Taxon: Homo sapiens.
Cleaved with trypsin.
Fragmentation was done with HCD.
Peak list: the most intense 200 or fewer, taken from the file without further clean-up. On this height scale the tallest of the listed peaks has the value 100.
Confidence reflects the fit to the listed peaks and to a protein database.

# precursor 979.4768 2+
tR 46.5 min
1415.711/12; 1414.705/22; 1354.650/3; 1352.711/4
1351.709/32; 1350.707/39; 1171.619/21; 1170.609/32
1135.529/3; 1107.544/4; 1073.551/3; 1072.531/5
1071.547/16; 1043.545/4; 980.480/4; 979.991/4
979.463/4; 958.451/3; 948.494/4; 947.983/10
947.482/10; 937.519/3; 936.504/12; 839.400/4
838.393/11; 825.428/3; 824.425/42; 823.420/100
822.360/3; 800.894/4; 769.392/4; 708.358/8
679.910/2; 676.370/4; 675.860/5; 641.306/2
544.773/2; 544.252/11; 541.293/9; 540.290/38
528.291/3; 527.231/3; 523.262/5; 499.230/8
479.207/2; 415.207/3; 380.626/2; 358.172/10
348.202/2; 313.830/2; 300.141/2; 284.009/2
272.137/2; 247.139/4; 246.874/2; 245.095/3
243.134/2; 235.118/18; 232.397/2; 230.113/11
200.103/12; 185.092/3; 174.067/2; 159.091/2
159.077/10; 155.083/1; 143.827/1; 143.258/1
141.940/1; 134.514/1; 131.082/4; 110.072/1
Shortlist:
* SAAQWPM[+15.9949]PHIPWPGPNR [99%]
Modifications: oxidation on M7 | Chemical formula: C90H128N26O22S | Theoretical neutral mass: 1956.9417 Da | Matched intensity: 79% | Cleavages seen: 10 of 16 | Protein match: Protein mab-21-like 2 (MAB21L2, Q9Y586) | Protein positions: 183-199 | Species: Homo sapiens | Residues whose order the peaks leave open: S1-A2, P11-W12, P13-R17
Peak identities: 540.290 (y5), 823.420 (y7), 936.504 (y8), 1073.551 (y9), 1170.609 (y10), 1414.705 (y12), 800.894 (y13++), 159.077 (b2), 230.113 (b3), 358.172 (b4), 544.252 (b5), 641.306 (b6), 1135.529 (b10), 272.137 (y2-NH3), 523.262 (y5-NH3), 1350.707 (y12-CH4SO), 527.231 (b5-NH3), 958.451 (b9-CH4SO), 131.082 (a2), 1107.544 (a10), 947.482 (p-CH4SO++), 155.083 (internal-PG), 200.103 (internal-AQ), 235.118 (internal-PH), 245.095 (internal-PM[+15.9949]), 348.202 (internal-PHI), 479.207 (internal-PM[+15.9949]PH), 110.072 (H immonium), 159.091 (W immonium), 541.293 (y5 iso1), 824.425 (y7 iso1), 825.428 (y7 iso2), 947.983 (p-CH4SO++ iso1), 1171.619 (y10 iso1), 1351.709 (y12-CH4SO iso1), 1352.711 (y12-CH4SO iso2), 1415.711 (y12 iso1)